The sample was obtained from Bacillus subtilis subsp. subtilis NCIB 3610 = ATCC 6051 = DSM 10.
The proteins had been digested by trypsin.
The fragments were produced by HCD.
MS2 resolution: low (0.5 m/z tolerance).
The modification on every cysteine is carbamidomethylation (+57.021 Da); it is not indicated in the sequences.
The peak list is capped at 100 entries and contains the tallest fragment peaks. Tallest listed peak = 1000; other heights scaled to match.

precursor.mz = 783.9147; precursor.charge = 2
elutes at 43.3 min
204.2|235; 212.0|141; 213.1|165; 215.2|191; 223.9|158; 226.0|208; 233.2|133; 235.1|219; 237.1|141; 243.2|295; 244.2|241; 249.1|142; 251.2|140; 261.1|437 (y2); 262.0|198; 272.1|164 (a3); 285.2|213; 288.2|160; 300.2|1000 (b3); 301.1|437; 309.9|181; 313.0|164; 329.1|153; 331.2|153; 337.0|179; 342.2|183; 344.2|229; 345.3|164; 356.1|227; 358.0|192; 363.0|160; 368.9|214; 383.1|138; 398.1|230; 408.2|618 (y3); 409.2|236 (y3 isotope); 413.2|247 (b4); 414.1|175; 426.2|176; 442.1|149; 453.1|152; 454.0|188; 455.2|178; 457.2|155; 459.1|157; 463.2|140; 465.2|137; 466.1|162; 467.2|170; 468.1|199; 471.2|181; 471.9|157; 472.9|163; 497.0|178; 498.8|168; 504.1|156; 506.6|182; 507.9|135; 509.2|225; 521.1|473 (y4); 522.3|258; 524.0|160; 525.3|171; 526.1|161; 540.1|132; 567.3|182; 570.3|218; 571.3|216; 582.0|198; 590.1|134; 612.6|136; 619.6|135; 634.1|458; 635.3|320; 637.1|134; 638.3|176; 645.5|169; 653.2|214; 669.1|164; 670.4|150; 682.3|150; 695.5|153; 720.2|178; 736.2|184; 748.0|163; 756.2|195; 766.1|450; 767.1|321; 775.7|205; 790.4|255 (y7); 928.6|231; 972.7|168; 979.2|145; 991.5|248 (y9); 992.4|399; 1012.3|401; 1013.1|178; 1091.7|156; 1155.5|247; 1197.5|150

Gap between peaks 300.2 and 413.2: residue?
gap=113.0; residue=leucine or isoleucine (L/I); residue mass=113.1

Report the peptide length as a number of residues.
Length: 14 residues.

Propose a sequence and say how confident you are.
1) GLELYSNGVLIM[Oxidation]NK 0.99

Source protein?
Chaperone protein HtpG (htpG, P46208), residues 301 to 314.

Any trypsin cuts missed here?
There are none.